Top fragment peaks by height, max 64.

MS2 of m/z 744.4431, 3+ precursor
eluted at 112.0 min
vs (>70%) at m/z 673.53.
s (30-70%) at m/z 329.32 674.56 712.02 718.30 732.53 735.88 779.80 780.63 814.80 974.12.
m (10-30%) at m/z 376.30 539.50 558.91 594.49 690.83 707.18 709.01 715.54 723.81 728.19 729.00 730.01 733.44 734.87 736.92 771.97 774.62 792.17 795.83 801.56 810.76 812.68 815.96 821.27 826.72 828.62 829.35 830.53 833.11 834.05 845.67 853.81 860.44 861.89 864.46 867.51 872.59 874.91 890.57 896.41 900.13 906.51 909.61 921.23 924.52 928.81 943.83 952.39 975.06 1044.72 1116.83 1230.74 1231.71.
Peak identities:
ion	m/z
y1	376.30
y4	673.53
y5	801.56
y7	1044.72
y16^2	952.39
b1	329.32
b3	539.50
b9	1116.83
b10^2	594.49
b13^2	779.80
b14^2	828.62
b16^2	928.81
b12-H2O^2	707.18
y4 iso1	674.56
First choice: (+229.16)-VPIGPNPVLADQQPLSK(+229.16)
Probability correct: 0.85
Elemental formula: C96[13C]8H173N23[15N]2O28
Calculated monoisotopic mass: 2230.3091 Da
Precursor mass error: -0.7 ppm
Explained intensity: 30%
Protein match: Env polypeptide (Q61975)
Precursor neutral mass: 2230.307 Da

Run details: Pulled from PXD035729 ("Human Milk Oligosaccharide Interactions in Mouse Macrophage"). Taxonomy: Mus musculus. The sample: strain: RAW 264.7; material: macrophage cells; extract: streptavidin enrichment of probe-crosslinked proteins. Proteolysis was carried out with trypsin. MS/MS fragmentation: CID. Fragment m/z values are accurate only to about 0.5.